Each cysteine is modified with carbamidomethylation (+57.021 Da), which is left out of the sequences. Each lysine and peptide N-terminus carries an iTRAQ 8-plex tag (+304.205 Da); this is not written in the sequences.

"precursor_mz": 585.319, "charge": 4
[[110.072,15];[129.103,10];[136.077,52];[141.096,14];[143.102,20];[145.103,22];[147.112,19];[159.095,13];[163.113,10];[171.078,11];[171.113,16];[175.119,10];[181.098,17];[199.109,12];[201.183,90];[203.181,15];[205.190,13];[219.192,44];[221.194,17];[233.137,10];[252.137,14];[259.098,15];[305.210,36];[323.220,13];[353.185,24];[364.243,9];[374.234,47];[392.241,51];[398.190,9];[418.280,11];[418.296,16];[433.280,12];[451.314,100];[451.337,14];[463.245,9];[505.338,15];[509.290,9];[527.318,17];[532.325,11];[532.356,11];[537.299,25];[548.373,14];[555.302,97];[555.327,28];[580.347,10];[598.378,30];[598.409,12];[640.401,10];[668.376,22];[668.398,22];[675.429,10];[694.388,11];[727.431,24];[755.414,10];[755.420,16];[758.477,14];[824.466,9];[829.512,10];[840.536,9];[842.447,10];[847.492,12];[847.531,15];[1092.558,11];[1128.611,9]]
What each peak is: 451.314 = y1, 598.378 = y2, 727.431 = y3, 392.241 = b1, 555.302 = b2, 668.376 = b3, 755.420 = b4, 842.447 = b5, 537.299 = b2-H2O, 364.243 = a1, 640.401 = a3, 136.077 = immonium Y, 305.210 = cleaved tag
Peptide candidates:
- SYISSTANPTATLEFK: 99%
Molecular formula: C91[13C]14H168N24[15N]2O33
Theoretical neutral mass: 2337.2678 Da
Matched intensity: 37%
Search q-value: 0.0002

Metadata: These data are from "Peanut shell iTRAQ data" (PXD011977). This sample is of Arachis hypogaea origin. Sample details: run type: fraction series; material: shell; extract: high-pH reversed-phase peptide fraction; itraq channels: mixed treatment conditions. The protease here was trypsin. Instrument | TripleTOF 5600.